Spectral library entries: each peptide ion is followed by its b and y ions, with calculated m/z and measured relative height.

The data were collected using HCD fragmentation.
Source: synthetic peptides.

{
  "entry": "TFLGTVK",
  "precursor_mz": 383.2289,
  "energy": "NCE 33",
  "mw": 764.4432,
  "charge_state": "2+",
  "data": [[147.113, 92.2, "y1"], [246.181, 73.7, "y2"], [249.123, 28.1, "b2"], [347.229, 9.1, "y3"], [404.250, 49.6, "y4"], [517.334, 100.0, "y5"], [664.403, 25.7, "y6"]]
}

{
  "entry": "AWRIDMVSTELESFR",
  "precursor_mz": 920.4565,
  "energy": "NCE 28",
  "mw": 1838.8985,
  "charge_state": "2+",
  "data": [[175.119, 31.7, "y1"], [258.124, 20.1, "b2"], [409.219, 27.7, "y3"], [414.225, 30.9, "b3"], [642.336, 100.0, "b5"], [651.346, 30.2, "y5"], [968.468, 29.8, "y8"], [1189.567, 25.0, "b10"], [1198.577, 72.2, "y10"], [1313.604, 20.1, "y11"], [1426.688, 30.3, "y12"], [1431.694, 43.3, "b12"]]
}

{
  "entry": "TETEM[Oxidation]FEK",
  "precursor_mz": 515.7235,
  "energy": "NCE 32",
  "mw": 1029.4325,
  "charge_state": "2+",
  "data": [[147.113, 13.5, "y1"], [231.098, 57.8, "b2"], [276.155, 7.1, "y2"], [332.145, 2.5, "b3"], [400.678, 3.0, "y6^2+"], [423.224, 17.8, "y3"], [570.259, 18.8, "y4"], [608.223, 0.6, "b5"], [699.302, 15.0, "y5"], [800.349, 100.0, "y6"], [929.392, 10.1, "y7"]]
}

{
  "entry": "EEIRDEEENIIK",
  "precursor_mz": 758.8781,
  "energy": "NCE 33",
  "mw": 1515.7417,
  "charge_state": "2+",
  "data": [[147.113, 60.1, "y1"], [259.092, 9.1, "b2"], [260.197, 56.4, "y2"], [372.177, 0.9, "b3"], [373.281, 5.5, "y3"], [386.677, 0.5, "b6^2+"], [451.199, 1.3, "b7^2+"], [487.324, 8.6, "y4"], [515.720, 8.0, "b8^2+"], [528.278, 3.2, "b4"], [572.741, 25.8, "b9^2+"], [616.366, 4.5, "y5"], [629.283, 9.9, "b10^2+"], [629.836, 27.6, "y10^2+"], [643.305, 6.8, "b5"], [685.825, 0.8, "b11^2+"], [694.357, 4.7, "y11^2+"], [745.409, 2.9, "y6"], [772.347, 8.4, "b6"], [874.452, 3.2, "y7"], [901.390, 14.1, "b7"], [989.479, 4.2, "y8"], [1030.432, 34.1, "b8"], [1144.475, 100.0, "b9"], [1257.559, 56.3, "b10"], [1370.643, 21.7, "b11"]]
}

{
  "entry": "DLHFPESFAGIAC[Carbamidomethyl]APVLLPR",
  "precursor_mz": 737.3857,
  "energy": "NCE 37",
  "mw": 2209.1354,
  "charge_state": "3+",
  "data": [[175.119, 14.0, "y1"], [272.172, 21.6, "y2"], [347.734, 14.6, "y6^2+"], [366.177, 46.9, "b3"], [385.256, 11.5, "y3"], [498.340, 25.7, "y4"], [513.246, 37.4, "b4"], [551.254, 7.5, "b10^2+"], [597.408, 13.5, "y5"], [694.461, 100.0, "y6"], [739.341, 8.2, "b6"], [765.498, 36.8, "y7"], [826.373, 7.3, "b7"], [925.529, 53.9, "y8"], [973.441, 6.5, "b8"], [996.566, 47.4, "y9"], [1044.479, 6.5, "b9"], [1101.500, 52.6, "b10"], [1166.671, 6.2, "y11"]]
}

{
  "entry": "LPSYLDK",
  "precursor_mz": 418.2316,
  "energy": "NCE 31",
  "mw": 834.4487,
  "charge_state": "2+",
  "data": [[147.113, 25.0, "y1"], [211.144, 7.6, "b2"], [262.140, 33.8, "y2"], [298.176, 1.7, "b3"], [361.690, 100.0, "y6^2+"], [375.224, 26.4, "y3"], [461.239, 9.9, "b4"], [538.287, 25.9, "y4"], [625.319, 73.6, "y5"], [689.350, 0.6, "b6"], [722.372, 62.7, "y6"]]
}